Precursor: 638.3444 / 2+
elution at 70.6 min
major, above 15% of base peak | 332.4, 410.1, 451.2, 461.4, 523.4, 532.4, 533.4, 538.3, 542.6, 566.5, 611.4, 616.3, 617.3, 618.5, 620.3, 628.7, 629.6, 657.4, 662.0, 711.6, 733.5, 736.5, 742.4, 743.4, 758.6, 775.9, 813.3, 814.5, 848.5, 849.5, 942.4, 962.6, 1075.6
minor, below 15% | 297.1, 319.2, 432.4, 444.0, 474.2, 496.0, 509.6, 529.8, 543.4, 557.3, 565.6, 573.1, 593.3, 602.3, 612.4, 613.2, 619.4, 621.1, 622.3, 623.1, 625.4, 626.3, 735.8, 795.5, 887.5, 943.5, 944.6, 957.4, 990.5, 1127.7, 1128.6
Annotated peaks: 319.2 (y3) | 432.4 (y4) | 538.3 (y10 2+) | 543.4 (b5) | 629.6 (precursor-H2O 2+) | 733.5 (y7) | 848.5 (y8) | 849.5 (y8 13C) | 962.6 (y9) | 1075.6 (y10)
Putative IDs:
1) SLINDSLTLGDK (prob. 0.99)
Calculated monoisotopic mass: 1274.6718 Da
Precursor mass error: +1.9 ppm
Intensity explained: 28%
Bond coverage: 6 of 11
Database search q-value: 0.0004
Source protein: eIF-2-alpha kinase GCN2 (GCN2, P15442)
Taxon: Saccharomyces cerevisiae
Observed mass: 1274.674 Da

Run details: Sample origin: Saccharomyces cerevisiae. The sample: material: mother cells; treatment: alpha-factor synchronization; time: one cell cycle after G1 release; fraction: fraction 3. The peptides result from digestion with trypsin. Recorded on LTQ Orbitrap. Expect fragment mass errors of up to 0.5 m/z.